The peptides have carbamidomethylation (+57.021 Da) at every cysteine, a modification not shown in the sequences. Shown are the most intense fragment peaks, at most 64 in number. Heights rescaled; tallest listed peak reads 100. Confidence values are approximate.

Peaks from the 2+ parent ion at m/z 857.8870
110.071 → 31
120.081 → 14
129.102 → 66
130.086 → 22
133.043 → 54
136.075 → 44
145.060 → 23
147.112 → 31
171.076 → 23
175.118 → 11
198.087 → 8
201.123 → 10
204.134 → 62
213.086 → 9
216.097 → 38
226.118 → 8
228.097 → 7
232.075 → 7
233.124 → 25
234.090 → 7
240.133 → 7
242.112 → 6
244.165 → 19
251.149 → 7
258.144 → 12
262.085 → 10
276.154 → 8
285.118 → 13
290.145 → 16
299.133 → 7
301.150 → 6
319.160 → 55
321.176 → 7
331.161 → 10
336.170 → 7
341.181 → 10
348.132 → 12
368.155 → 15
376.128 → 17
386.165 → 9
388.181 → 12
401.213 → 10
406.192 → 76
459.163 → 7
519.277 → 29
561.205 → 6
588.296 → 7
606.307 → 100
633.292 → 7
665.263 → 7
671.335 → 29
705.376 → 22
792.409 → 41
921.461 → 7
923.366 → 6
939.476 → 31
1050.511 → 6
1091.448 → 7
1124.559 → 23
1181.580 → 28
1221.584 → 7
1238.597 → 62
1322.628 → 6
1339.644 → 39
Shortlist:
1. SGACTGGGQFSVSLSN[Deamidated]GK: firm, 99%
Modified residues: deamidation on N16 | Formula: C69H111N21O28S | Theoretical neutral mass: 1713.7628 Da | Precursor error: -2.0 ppm | Explained intensity: 72% | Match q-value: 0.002 | Precursor neutral mass: 1713.759 Da | Order not fixed by the main ion series: S1-G2, G8-Q9
Assignments: {"immonium F": 120.081, "y1-H2O": 129.102, "y1-NH3": 130.086, "immonium C(cam)": 133.043, "b2": 145.060, "y1": 147.112, "b3-H2O": 198.087, "internal-SL": 201.123, "y2": 204.134, "b3": 216.097, "internal-AC": 232.075, "internal-CT-CO": 234.090, "internal-CT": 262.085, "y3-H2O": 301.150, "y3": 319.160, "a4": 348.132, "b4": 376.128, "y4-H2O": 388.181, "y4": 406.192, "b5-H2O": 459.163, "y5": 519.277, "y6-H2O": 588.296, "y6": 606.307, "y7": 705.376, "y8": 792.409, "y9-H2O": 921.461, "b10": 923.366, "y9": 939.476, "y10-NH3": 1050.511, "b12-H2O": 1091.448, "y11": 1124.559, "y12": 1181.580, "y13": 1238.597, "y14-NH3": 1322.628, "y14": 1339.644}

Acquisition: Proteolysis: trypsin. The peptides were measured on Q Exactive HF-X.